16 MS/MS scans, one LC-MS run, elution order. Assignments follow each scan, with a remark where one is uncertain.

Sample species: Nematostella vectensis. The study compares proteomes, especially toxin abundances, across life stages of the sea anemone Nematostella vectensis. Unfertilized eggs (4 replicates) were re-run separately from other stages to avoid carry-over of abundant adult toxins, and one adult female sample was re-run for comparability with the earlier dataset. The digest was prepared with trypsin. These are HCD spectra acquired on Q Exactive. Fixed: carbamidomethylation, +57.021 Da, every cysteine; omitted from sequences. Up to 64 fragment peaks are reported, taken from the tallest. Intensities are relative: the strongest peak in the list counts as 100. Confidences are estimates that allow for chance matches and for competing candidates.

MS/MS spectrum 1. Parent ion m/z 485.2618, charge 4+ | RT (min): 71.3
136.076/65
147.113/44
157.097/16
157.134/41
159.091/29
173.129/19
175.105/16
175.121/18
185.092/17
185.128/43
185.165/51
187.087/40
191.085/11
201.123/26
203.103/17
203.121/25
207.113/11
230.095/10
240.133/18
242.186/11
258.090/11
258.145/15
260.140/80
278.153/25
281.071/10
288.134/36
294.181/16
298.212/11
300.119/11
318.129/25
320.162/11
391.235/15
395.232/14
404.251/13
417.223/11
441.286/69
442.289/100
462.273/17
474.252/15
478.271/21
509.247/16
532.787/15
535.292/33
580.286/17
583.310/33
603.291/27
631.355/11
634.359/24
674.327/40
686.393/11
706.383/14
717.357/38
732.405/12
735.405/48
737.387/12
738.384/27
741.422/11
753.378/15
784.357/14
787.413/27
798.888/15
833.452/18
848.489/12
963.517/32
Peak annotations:
* 136.08 = immonium Y
* 147.11 = y1
* 185.17 = a2
* 294.18 = y2
* 395.23 = y3
* 631.36 = y5
* 717.36 = y12²⁺
* 732.41 = y6
* 798.89 = y13²⁺
* 833.45 = y7
ID: VIKYPCTELTTHVTFK as its M+1 isotope
Probability correct: 95%
Theoretical neutral mass: 1936.0128 Da

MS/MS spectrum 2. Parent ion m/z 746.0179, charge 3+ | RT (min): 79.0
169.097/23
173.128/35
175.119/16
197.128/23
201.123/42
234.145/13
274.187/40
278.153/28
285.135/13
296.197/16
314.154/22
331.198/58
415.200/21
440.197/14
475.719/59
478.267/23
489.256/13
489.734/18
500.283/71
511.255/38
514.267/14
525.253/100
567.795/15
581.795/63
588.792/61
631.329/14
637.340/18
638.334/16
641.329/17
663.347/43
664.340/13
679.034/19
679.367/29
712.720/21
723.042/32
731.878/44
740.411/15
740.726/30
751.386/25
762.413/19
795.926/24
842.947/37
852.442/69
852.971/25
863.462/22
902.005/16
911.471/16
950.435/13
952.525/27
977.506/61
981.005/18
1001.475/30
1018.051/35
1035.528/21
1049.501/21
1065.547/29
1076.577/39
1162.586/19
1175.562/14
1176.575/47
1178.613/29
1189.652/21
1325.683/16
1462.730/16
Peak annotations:
* 234.15 = y2
* 331.20 = y3
* 478.27 = y4
* 641.33 = y5
* 1001.48 = y8
ID: VDIKNNNDGTYSCIYFPSK as its M+1 isotope
Probability correct: 85%
Competing matches: other 15%
Theoretical neutral mass: 2234.0314 Da

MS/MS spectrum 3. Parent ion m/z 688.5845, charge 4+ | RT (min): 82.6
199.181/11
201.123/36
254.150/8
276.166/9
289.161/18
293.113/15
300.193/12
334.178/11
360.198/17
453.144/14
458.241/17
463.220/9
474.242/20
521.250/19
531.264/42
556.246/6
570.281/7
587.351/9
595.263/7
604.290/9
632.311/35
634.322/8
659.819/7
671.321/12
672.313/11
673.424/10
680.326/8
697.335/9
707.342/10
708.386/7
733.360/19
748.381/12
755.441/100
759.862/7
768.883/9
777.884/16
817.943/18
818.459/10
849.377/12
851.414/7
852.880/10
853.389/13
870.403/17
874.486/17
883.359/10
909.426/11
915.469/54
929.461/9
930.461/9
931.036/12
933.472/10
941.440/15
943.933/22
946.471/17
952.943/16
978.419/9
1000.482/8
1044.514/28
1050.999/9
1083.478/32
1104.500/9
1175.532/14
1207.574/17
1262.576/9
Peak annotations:
* 201.12 = b2
* 289.16 = y3
* 300.19 = b3
* 360.20 = y4
* 474.24 = y5
* 531.26 = y6
* 632.31 = y7
* 733.36 = y8
* 768.88 = y17-H2O²⁺
* 777.88 = y17²⁺
* 852.88 = b17²⁺
* 853.39 = b17²⁺+i
* 909.43 = b18²⁺
* 915.47 = y10-H2O
* 933.47 = y10
* 943.93 = b19-H2O²⁺
* 952.94 = b19²⁺
* 1000.48 = b20-H2O²⁺
* 1051.00 = b21-H2O²⁺
* 1083.48 = b10
ID: SLVVHEGMDDLGAGGHELSLTTGNAGGR as its M+1 isotope
Probability correct: 90%
Theoretical neutral mass: 2749.3090 Da

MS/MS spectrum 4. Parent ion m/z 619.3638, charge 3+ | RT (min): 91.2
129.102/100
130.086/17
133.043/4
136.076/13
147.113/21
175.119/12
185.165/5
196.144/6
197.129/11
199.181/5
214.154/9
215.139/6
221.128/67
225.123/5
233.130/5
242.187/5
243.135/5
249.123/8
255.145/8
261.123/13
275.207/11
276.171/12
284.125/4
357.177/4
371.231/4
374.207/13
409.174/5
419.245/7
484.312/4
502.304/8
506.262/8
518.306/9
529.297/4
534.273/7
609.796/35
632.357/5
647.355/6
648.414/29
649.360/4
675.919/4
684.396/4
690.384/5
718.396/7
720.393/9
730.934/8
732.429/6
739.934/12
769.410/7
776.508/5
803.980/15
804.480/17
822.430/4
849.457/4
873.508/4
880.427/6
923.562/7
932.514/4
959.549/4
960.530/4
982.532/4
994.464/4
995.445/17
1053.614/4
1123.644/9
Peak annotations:
* 129.10 = y1-H2O
* 130.09 = y1-NH3
* 136.08 = immonium Y
* 147.11 = y1
* 221.13 = a2
* 249.12 = b2
* 275.21 = y2
* 371.23 = internal-KEL
* 374.21 = internal-PYI
* 484.31 = internal-KELL
* 502.30 = internal-KPYI
* 506.26 = b4
* 648.41 = y5
* 730.93 = y12-H2O²⁺
* 732.43 = b6
* 739.93 = y12²⁺
* 776.51 = y6
* 803.98 = y13²⁺
* 804.48 = y13²⁺+i
* 923.56 = y7
* 932.51 = b8
* 1123.64 = y9
ID: TFKELLAEFKPYIKK as its M+1 isotope
Probability correct: 99%
Theoretical neutral mass: 1854.0655 Da

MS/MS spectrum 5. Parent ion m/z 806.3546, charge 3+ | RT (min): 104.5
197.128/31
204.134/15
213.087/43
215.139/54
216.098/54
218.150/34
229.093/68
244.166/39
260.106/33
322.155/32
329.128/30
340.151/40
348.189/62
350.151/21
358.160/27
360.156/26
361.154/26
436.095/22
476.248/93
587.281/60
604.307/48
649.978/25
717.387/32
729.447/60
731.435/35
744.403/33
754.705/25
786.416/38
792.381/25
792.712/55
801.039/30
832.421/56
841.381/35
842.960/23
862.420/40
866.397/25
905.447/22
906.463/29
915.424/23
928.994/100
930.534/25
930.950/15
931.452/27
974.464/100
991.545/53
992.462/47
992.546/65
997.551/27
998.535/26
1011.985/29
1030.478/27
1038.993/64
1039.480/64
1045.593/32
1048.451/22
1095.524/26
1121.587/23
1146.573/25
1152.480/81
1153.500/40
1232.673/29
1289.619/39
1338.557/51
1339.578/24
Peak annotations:
* 204.13 = y2
* 216.10 = b2
* 348.19 = y4
* 436.10 = internal-CCD
* 476.25 = y6
* 587.28 = y7-NH3
* 604.31 = y7
* 717.39 = y8
* 832.42 = y9
* 915.42 = b8
* 992.46 = y10
* 1152.48 = y11
* 1338.56 = y12
ID: SQNTLNAWYWCCDIQGAGSGK as its M+1 isotope
Probability correct: 98%
Theoretical neutral mass: 2415.0372 Da

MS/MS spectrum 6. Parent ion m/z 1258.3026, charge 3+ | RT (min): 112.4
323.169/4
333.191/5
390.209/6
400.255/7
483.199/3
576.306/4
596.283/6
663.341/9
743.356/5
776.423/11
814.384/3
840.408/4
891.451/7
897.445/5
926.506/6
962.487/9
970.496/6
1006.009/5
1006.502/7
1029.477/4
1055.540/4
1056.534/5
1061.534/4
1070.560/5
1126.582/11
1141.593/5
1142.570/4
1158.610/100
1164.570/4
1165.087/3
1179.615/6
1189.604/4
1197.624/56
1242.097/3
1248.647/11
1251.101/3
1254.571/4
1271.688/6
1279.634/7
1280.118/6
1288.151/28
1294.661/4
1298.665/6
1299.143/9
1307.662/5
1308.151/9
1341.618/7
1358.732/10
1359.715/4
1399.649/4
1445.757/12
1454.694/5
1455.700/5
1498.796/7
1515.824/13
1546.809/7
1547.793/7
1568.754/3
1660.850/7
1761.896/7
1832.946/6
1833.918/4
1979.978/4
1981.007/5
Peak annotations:
* 323.17 = y6-H2O²⁺
* 390.21 = y3
* 483.20 = internal-PPQC
* 576.31 = y5
* 596.28 = internal-PPQCI
* 663.34 = y6
* 743.36 = internal-PPQCIF
* 776.42 = y7
* 840.41 = b15²⁺
* 891.45 = y8
* 926.51 = b8
* 962.49 = y9
* 970.50 = b17²⁺
* 1006.01 = b18²⁺
* 1006.50 = b18²⁺+i
* 1055.54 = b9
* 1056.53 = b19²⁺
* 1126.58 = b10
* 1141.59 = y11-NH3
* 1158.61 = y11
* 1179.62 = b11-H2O
* 1197.62 = b11
* 1242.10 = b23-H2O²⁺
* 1251.10 = b23²⁺
* 1271.69 = y12
* 1279.63 = y24-NH3²⁺
* 1288.15 = y24²⁺
* 1294.66 = b12
* 1298.67 = b24-H2O²⁺
* 1299.14 = b24-NH3²⁺
* 1307.66 = b24²⁺
* 1358.73 = y13
* 1445.76 = y14
* 1546.81 = y15
* 1660.85 = y16
* 1761.90 = y17
* 1832.95 = y18
* 1979.98 = y19
ID: HKLFTALDEAAPPQCIFATNTSSIPVADISSVTNR as its M+1 isotope
Probability correct: 99%
Theoretical neutral mass: 3770.8938 Da

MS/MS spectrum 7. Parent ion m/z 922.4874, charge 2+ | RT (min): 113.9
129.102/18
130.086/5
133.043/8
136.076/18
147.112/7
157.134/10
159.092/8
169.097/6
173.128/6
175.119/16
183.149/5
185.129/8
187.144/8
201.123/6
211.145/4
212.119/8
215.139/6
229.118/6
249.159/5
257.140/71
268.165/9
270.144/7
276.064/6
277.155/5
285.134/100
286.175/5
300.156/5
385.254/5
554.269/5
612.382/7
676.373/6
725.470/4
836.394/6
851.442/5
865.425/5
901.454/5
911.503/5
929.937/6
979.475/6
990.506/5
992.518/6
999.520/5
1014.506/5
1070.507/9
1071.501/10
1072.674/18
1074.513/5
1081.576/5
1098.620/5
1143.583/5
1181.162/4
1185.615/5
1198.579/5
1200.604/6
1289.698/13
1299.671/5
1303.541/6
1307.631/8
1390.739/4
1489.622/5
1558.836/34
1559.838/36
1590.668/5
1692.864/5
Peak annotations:
* 129.10 = y1-H2O
* 130.09 = y1-NH3
* 136.08 = immonium Y
* 147.11 = y1
* 157.13 = internal-AL-CO
* 169.10 = internal-PA
* 183.15 = internal-PL-CO
* 185.13 = internal-AL
* 201.12 = internal-LD-CO
* 211.15 = internal-PL
* 229.12 = internal-LD
* 257.14 = a2
* 270.14 = internal-PAT
* 285.13 = b2
* 554.27 = b5
* 851.44 = y7
* 992.52 = b9
* 1289.70 = y11
* 1390.74 = y12
* 1558.84 = y14
* 1559.84 = y14+i
ID: HFPATPLLDYALEVEK as its M+1 isotope
Probability correct: 80%
Competing matches: other 20%

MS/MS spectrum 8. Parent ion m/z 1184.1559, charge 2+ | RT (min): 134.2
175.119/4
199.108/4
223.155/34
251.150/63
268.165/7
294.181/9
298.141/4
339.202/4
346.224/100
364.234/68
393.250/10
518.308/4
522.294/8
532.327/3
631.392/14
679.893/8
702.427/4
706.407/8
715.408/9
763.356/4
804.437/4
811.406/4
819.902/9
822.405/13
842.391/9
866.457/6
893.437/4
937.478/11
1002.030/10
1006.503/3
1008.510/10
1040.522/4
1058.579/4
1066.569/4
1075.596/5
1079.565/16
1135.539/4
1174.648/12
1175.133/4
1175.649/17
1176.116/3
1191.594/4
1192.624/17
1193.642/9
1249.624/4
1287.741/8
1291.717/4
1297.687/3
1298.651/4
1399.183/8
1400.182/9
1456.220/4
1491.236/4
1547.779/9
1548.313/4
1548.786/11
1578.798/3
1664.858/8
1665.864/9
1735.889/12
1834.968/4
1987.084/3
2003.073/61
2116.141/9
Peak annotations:
* 223.16 = a2
* 251.15 = b2
* 268.17 = internal-PAV
* 294.18 = y2
* 339.20 = internal-PAVA
* 346.22 = b3-H2O
* 364.23 = b3
* 393.25 = y3
* 522.29 = y4
* 532.33 = b5
* 631.39 = b6
* 679.89 = b14²⁺
* 702.43 = b7
* 706.41 = y6
* 715.41 = b15²⁺
* 866.46 = y7
* 937.48 = y8
* 1002.03 = y20²⁺
* 1008.51 = y9
* 1058.58 = y21²⁺
* 1075.60 = b11
* 1079.57 = y10
* 1174.65 = b12
* 1175.13 = parent-NH3²⁺
* 1175.65 = b12+i
* 1192.62 = y11
* 1287.74 = b13
* 1291.72 = y12
* 1664.86 = y16
* 1665.86 = y16+i
* 1735.89 = y17
* 1834.97 = y18
* 2003.07 = y20
* 2116.14 = y21
ID: HIIPAVASTNAVIAAACALEVFK as its M+1 isotope
Probability correct: 99%
Theoretical neutral mass: 2365.2828 Da

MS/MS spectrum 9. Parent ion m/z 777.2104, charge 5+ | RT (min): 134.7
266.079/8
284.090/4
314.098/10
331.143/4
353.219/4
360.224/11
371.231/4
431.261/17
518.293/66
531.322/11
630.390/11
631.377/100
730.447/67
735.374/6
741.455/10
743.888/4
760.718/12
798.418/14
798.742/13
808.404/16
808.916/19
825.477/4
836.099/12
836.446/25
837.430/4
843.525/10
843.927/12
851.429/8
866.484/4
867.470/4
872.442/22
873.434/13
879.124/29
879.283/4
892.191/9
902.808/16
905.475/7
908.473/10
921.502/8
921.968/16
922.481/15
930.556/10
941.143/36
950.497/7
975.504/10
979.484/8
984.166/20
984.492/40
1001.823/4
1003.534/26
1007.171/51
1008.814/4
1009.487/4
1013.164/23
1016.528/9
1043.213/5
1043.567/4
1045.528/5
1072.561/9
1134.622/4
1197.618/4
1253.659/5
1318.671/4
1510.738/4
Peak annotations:
* 360.22 = y3
* 371.23 = internal-VLSA
* 431.26 = y4
* 518.29 = y5
* 631.38 = y6
* 730.45 = y7
* 735.37 = b7-H2O
* 743.89 = b14²⁺
* 760.72 = b22³⁺
* 798.42 = b23³⁺
* 798.74 = y23³⁺
* 808.40 = b15²⁺
* 836.10 = b24³⁺
* 836.45 = y24³⁺
* 843.53 = y8
* 843.93 = b16²⁺
* 866.48 = b8
* 872.44 = b17²⁺
* 879.12 = b25³⁺
* 902.81 = b26³⁺
* 908.47 = y26³⁺
* 921.97 = b18²⁺
* 930.56 = y9
* 941.14 = b27³⁺
* 984.17 = b28³⁺
* 984.49 = b28³⁺+i
* 1003.53 = b9
* 1013.16 = b29³⁺
* 1043.21 = y30³⁺
* 1197.62 = y23²⁺
* 1253.66 = b24²⁺
* 1510.74 = b29-NH3²⁺
ID: KGVSSFFLHPGESLEAGVQTAHILEADESLVLSAVNK as its M+2 isotope
Probability correct: 98%
Theoretical neutral mass: 3879.0054 Da

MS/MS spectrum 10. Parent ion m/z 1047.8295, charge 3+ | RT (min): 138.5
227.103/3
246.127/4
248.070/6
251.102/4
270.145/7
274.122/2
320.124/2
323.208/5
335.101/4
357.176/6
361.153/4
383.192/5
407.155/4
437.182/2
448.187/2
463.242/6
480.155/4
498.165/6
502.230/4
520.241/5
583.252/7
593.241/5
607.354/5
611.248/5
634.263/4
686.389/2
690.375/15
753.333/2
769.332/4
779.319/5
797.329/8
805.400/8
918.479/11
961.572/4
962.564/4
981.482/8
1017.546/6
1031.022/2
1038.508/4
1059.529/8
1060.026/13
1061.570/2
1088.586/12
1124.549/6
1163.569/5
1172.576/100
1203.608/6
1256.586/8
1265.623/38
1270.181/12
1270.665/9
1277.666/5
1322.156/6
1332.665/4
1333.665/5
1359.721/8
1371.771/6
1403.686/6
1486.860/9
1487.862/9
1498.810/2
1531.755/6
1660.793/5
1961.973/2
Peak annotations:
* 227.10 = internal-PE
* 246.13 = internal-CI-CO
* 248.07 = internal-SC
* 251.10 = b2
* 274.12 = internal-CI
* 320.12 = b3-H2O
* 335.10 = internal-SSC
* 357.18 = internal-LDQ
* 361.15 = internal-SCI
* 383.19 = internal-PEGV
* 448.19 = internal-SSCI
* 463.24 = y3
* 480.16 = b4-H2O
* 498.17 = b4
* 583.25 = a5
* 593.24 = b5-H2O
* 611.25 = b5
* 690.38 = y5
* 769.33 = a6
* 779.32 = b6-H2O
* 797.33 = b6
* 805.40 = y6
* 918.48 = y7
* 981.48 = y17²⁺
* 1017.55 = y8
* 1031.02 = y18²⁺
* 1059.53 = y19²⁺
* 1060.03 = y19²⁺+i
* 1088.59 = y9
* 1163.57 = y21-H2O²⁺
* 1172.58 = y21²⁺
* 1203.61 = y10
* 1265.62 = y22²⁺
* 1322.16 = y23²⁺
* 1332.67 = y11
* 1333.67 = y11+i
* 1403.69 = y12
* 1531.76 = y13
* 1660.79 = y14
* 1961.97 = y17
ID: YSSCIWPEGVSTLEQAEDAVLDQVCKR as its M+1 isotope
Probability correct: 99%
Theoretical neutral mass: 3139.4591 Da

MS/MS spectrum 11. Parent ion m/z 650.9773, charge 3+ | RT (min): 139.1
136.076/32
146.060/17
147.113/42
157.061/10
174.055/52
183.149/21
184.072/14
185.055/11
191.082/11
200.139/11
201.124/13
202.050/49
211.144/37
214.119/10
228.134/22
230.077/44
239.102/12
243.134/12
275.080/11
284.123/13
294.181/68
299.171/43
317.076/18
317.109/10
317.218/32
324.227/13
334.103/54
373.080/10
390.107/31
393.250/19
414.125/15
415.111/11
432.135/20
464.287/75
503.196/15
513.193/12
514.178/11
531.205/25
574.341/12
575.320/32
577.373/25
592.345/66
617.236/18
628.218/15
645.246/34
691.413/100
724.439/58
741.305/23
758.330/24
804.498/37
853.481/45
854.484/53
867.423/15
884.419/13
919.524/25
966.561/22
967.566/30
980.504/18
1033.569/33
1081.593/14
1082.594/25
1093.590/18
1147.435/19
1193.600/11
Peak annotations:
* 147.11 = y1
* 200.14 = internal-NL-CO
* 214.12 = internal-VN
* 228.13 = internal-NL
* 230.08 = b2
* 275.08 = internal-CN
* 294.18 = y2
* 299.17 = internal-VQA
* 317.11 = b3
* 390.11 = internal-CND
* 393.25 = y3
* 414.13 = b4-H2O
* 415.11 = b4-NH3
* 432.14 = b4
* 464.29 = y4
* 503.20 = internal-LCND
* 513.19 = b5-H2O
* 514.18 = b5-NH3
* 531.21 = b5
* 575.32 = y5-NH3
* 592.35 = y5
* 628.22 = b6-NH3
* 645.25 = b6
* 691.41 = y6
* 741.31 = b7-NH3
* 758.33 = b7
* 804.50 = y7
* 919.52 = y8
* 1033.57 = y9
* 1147.44 = b10
* 1193.60 = y10
ID: N(+0.98)NSDVNLCNDLVQAVFK
Probability correct: 60%
Competing matches: NN(+0.98)SDVNLCNDLVQAVFK 40%
Same sequence; the site is what is uncertain.

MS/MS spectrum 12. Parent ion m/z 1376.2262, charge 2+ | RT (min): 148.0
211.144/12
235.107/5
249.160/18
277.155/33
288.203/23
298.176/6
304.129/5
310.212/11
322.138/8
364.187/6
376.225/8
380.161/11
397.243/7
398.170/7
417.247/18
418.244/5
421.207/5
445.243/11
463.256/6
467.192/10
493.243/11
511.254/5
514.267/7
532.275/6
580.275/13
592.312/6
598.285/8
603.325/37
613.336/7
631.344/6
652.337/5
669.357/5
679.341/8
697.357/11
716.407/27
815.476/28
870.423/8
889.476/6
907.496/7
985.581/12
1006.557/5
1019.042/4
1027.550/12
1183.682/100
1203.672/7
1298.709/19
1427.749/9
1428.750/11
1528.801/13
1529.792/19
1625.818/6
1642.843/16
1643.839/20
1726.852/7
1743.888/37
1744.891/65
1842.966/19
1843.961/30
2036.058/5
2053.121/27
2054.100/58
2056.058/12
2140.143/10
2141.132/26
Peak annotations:
* 211.14 = internal-PI
* 235.11 = internal-SF
* 249.16 = a2
* 277.16 = b2
* 288.20 = y2
* 298.18 = internal-SPI
* 304.13 = internal-SFS-H2O
* 310.21 = internal-PIV
* 322.14 = internal-SFS
* 376.23 = b3
* 397.24 = internal-SPIV
* 417.25 = y3
* 421.21 = internal-VSFS
* 445.24 = b4-H2O
* 463.26 = b4
* 592.31 = b5-H2O
* 603.33 = y4
* 669.36 = a6
* 679.34 = b6-H2O
* 697.36 = b6
* 716.41 = y5
* 815.48 = y6
* 889.48 = b8-H2O
* 907.50 = b8
* 985.58 = y8
* 1006.56 = b9
* 1183.68 = y10
* 1298.71 = y11
* 1427.75 = y12
* 1428.75 = y12+i
* 1528.80 = y13
* 1529.79 = y13+i
* 1625.82 = y14-NH3
* 1642.84 = y14
* 1643.84 = y14+i
* 1726.85 = y15-NH3
* 1743.89 = y15
* 1744.89 = y15+i
* 1842.97 = y16
* 1843.96 = y16+i
* 2036.06 = y18-NH3
* 2140.14 = y19
* 2141.13 = y19+i
ID: YLVSFSPIVTNTEDPTGIVIWEIR as its M+2 isotope
Probability correct: 95%
Theoretical neutral mass: 2748.4374 Da

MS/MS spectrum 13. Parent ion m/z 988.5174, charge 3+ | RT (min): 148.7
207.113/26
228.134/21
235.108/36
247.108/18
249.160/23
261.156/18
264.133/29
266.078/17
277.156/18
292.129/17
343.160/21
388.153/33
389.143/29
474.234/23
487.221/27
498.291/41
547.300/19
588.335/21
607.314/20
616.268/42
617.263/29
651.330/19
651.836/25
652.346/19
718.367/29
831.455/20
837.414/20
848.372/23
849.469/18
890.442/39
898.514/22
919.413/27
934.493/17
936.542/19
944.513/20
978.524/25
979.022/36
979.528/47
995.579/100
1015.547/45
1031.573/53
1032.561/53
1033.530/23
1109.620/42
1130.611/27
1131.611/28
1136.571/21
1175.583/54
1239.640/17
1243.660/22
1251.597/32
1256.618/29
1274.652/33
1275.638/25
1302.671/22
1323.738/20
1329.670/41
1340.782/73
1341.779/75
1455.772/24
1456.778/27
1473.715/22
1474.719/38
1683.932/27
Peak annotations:
* 264.13 = a2
* 292.13 = b2
* 848.37 = y7
* 919.41 = y8
* 944.51 = b9
* 1015.55 = b10
* 1243.66 = b12
* 1329.67 = y12
* 1473.72 = y14
* 1474.72 = y14+i
ID: QYGLALLNAADLMIGSPTVLANSDVEER as its M+3 isotope
Probability correct: 70%
Competing matches: other 30%

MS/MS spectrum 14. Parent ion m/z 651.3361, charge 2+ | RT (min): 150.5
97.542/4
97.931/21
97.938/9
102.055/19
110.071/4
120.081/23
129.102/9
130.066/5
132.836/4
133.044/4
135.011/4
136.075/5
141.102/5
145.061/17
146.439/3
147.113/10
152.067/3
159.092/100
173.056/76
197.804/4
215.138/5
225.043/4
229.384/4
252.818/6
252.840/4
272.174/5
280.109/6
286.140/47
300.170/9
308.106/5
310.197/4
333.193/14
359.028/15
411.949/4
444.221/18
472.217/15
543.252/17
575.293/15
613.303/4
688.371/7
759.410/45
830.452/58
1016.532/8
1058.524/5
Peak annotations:
* 102.06 = immonium E
* 129.10 = y1-H2O
* 145.06 = a1
* 147.11 = y1
* 159.09 = immonium W
* 173.06 = b1
* 272.17 = internal-LW-CO
* 286.14 = b2
* 300.17 = internal-LW
* 333.19 = y2
* 444.22 = a3
* 472.22 = b3
* 543.25 = b4
* 575.29 = y4
* 688.37 = y5
* 759.41 = y6
* 830.45 = y7
* 1016.53 = y8
ID: (+43.01)-ELWAALNQWK
Probability correct: 90%
Theoretical neutral mass: 1300.6564 Da; Precursor mass error: +0.9 ppm

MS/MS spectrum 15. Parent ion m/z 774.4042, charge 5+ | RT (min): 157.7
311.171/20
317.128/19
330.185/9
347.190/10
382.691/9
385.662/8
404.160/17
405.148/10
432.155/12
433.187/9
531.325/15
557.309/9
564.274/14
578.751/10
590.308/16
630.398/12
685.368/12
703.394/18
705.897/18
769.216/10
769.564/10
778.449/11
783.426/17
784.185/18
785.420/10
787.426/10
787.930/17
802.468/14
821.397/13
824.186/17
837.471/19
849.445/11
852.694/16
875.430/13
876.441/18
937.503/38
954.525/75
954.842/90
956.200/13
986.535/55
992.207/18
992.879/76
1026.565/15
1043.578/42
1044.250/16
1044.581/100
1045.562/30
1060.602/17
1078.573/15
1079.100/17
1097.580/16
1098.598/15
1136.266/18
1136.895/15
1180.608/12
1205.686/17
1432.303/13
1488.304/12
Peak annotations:
* 311.17 = b4-H2O
* 317.13 = internal-CGV
* 347.19 = y3
* 432.16 = internal-DCGV
* 564.27 = internal-PISHE
* 590.31 = y5
* 703.39 = y6
* 705.90 = y13²⁺
* 787.43 = y14²⁺
* 787.93 = y14²⁺+i
* 802.47 = y7
* 986.54 = y18²⁺
* 992.21 = y28³⁺
* 1097.58 = y31³⁺
ID: AVSAMDCGVLPISHEAAAIGEIVYHTLGSIVLDKAEK as its M+3 isotope
Probability correct: 90%
Theoretical neutral mass: 3863.9801 Da

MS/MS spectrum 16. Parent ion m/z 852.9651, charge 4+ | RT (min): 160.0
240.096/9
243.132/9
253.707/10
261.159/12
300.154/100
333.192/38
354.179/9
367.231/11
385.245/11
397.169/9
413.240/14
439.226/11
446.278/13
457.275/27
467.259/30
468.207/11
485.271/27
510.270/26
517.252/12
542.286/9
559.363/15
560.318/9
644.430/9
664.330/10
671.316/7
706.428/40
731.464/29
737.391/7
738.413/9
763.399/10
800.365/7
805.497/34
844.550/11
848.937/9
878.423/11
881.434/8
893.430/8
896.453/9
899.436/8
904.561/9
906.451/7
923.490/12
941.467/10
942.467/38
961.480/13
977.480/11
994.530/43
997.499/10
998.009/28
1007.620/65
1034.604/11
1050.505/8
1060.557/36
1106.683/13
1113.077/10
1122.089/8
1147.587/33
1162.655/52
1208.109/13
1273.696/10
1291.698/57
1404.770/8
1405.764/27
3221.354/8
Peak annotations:
* 354.18 = b5-H2O
* 367.23 = internal-IPGV
* 385.25 = internal-SLAL
* 397.17 = internal-PPSD
* 439.23 = internal-PGVGQ
* 457.28 = a6
* 467.26 = b6-H2O
* 468.21 = internal-PPSDA
* 485.27 = b6
* 510.27 = internal-PGVGQA
* 644.43 = y6
* 731.46 = y7
* 738.41 = b9
* 844.55 = y8
* 923.49 = b11
* 994.53 = b12
* 1007.62 = y9
* 1106.68 = y10
ID: LGSGGIPGVGQAPPSDAPVVDTAEQVYISSLALLK as its M+2 isotope
Probability correct: 90%
Theoretical neutral mass: 3405.8032 Da